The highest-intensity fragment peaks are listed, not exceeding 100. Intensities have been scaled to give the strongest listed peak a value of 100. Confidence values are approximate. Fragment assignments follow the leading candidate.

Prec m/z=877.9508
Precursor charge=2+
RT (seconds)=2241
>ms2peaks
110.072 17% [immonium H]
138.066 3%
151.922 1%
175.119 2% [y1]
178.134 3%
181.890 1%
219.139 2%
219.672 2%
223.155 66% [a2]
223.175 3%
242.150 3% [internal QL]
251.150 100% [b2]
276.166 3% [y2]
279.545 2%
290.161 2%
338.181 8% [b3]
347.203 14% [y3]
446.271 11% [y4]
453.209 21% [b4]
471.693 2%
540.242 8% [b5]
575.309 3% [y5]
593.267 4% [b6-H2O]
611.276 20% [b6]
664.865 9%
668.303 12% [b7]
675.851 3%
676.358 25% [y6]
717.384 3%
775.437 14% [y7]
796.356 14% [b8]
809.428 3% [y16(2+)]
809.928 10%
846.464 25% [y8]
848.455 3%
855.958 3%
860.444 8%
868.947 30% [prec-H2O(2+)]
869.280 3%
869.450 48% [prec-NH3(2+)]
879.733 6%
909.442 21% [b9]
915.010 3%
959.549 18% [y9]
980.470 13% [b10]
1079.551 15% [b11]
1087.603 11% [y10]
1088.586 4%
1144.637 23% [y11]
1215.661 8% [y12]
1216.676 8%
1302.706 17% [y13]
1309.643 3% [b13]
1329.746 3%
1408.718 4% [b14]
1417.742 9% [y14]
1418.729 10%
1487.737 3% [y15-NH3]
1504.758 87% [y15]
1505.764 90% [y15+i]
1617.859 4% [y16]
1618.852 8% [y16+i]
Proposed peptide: HISDSAGQLAVTEVATR, probability 99%
Formula: C73H123N23O27; Mass error: -5.0 ppm; Backbone bonds with an ion: 16 of 16; Species: Homo sapiens; Measured neutral mass: 1753.887 Da

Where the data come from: The origin of the sample is Homo sapiens. The fragmentation method was HCD.